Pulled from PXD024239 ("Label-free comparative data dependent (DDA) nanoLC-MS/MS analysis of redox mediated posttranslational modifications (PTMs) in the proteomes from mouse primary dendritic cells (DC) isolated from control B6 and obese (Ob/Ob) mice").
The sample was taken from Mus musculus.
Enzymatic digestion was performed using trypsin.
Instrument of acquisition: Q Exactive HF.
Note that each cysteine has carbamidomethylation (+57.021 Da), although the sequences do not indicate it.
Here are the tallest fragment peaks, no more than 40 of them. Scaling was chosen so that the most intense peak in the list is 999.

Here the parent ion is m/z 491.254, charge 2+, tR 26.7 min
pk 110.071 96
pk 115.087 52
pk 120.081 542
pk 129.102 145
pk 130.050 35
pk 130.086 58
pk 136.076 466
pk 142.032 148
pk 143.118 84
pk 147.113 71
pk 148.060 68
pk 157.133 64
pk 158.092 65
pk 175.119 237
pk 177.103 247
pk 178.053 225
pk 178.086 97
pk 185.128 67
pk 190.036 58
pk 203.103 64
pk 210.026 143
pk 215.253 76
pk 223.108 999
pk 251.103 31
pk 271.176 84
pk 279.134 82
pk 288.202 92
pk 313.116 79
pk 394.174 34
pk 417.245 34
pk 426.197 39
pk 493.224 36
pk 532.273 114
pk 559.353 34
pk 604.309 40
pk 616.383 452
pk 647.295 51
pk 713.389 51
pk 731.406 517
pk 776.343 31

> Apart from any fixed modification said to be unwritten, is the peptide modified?
Modifications to report: none.

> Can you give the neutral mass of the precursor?
The calculation (m/z − 1.00728) × 2 returns 980.493 Da.

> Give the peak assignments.
136.076,immonium Y
158.092,y1-NH3+
175.119,y1+
223.108,a2+
251.103,b2+
271.176,y2-NH3+
288.202,y2+
559.353,y5+
616.383,y6+
713.389,y7-H2O+
731.406,y7+

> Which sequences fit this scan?
  SYDGGTILR [99%]

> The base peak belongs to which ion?
m/z 223.108 is labelled a2+, which refers to the first 2 residues (SY), charge 1+, minus CO.

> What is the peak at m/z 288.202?
The ion at m/z 288.202 is y2+, corresponding to the last 2 residues (LR), charge 1+.